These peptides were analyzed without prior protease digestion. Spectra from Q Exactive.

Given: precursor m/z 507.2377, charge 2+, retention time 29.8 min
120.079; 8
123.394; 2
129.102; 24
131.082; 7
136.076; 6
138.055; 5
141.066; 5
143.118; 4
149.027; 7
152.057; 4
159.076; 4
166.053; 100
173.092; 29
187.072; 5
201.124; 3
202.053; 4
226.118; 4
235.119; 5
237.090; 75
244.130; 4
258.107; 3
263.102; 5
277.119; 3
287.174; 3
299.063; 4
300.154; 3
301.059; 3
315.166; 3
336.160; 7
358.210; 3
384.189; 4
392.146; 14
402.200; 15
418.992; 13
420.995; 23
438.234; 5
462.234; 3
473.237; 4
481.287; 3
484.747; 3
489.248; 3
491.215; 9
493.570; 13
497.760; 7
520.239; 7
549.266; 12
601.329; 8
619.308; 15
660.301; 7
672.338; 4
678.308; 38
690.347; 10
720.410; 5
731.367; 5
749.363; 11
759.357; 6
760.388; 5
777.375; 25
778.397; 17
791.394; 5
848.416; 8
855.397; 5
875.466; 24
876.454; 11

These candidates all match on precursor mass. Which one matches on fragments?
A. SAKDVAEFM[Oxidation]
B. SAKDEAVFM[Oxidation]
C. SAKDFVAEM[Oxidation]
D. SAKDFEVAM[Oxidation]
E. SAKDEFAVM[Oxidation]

D: SAKDFEVAM[Oxidation].

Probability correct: 99%
Marked peaks: 120.079 = imm F; 131.082 = a2; 141.066 = b2-H2O; 159.076 = b2; 166.053 = y1; 173.092 = y2-CH4SO; 237.090 = y2; 244.130 = int(KD); 263.102 = int(DF); 277.119 = int(FE); 287.174 = b3; 300.154 = int(EVA); 315.166 = int(AKD); 336.160 = y3; 384.189 = b4-H2O; 392.146 = int(DFE); 402.200 = b4; 462.234 = int(AKDF); 491.215 = int(DFEV); 520.239 = int(KDFE); 549.266 = b5; 660.301 = b6-H2O; 678.308 = b6; 759.357 = b7-H2O; 777.375 = b7; 791.394 = y7-CH4SO; 848.416 = b8; 855.397 = y7